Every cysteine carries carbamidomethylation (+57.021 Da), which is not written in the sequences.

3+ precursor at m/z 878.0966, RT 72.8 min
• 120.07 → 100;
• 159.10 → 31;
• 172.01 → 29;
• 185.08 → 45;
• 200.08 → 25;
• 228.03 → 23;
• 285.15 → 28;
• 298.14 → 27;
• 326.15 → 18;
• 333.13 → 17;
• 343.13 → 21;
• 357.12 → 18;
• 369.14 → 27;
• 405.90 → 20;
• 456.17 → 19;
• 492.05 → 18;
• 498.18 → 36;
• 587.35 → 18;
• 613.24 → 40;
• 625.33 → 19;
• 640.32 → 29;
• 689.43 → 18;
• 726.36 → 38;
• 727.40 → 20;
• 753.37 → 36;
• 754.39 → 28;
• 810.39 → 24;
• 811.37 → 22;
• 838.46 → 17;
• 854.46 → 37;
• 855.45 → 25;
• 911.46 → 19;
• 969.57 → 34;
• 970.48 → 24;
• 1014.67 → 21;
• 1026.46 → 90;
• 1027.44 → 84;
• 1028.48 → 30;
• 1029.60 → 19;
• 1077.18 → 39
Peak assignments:
- imm. F, 120.07
- b3^2, 172.01
- y1, 185.08
- a2, 200.08
- b2, 228.03
- y2, 298.14
- b3-17, 326.15
- b3, 343.13
- y3, 369.14
- b8^2, 405.90
- y4, 498.18
- y10^2, 587.35
- y5, 613.24
- b6, 640.32
- y6, 726.36
- y6 iso1, 727.40
- b7, 753.37
- b8, 810.39
- y15^2, 838.46
- y7, 854.46
- y7 iso1, 855.45
- y8, 969.57
- y8 iso1, 970.48
- y9, 1026.46
Assignment: QVDPSLLGFQGSTEFGDQLDEALR(+10)
Estimated confidence: 0.99
Modified residues: a heavy SILAC label on R24
Molecular formula: C108[13C]6H176N26[15N]4O41
Monoisotopic mass: 2631.2692 Da
Matched intensity: 65%
Bonds covered: 16 of 23
From protein: Carbamoyl phosphate synthase arginine-specific large chain (CPA2, P03965)
Protein positions: 418-441
Taxon: Saccharomyces cerevisiae

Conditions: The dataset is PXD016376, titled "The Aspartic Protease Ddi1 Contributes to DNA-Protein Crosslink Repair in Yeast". Sample source (organism): Saccharomyces cerevisiae. Chromatin pellets in 8 M urea, reduced/alkylated, Benzonase plus LysC then trypsin digestion, C18 desalting; 50 cm C18 nano-LC (nLC1000) on Orbitrap Fusion, HCD/EThcD fragmentation, ion-trap MS/MS, SILAC quantification. The sample: material: chromatin fraction. The protease used was trypsin. Measured on Orbitrap Fusion (HCD). Fragment m/z values are accurate only to about 0.5.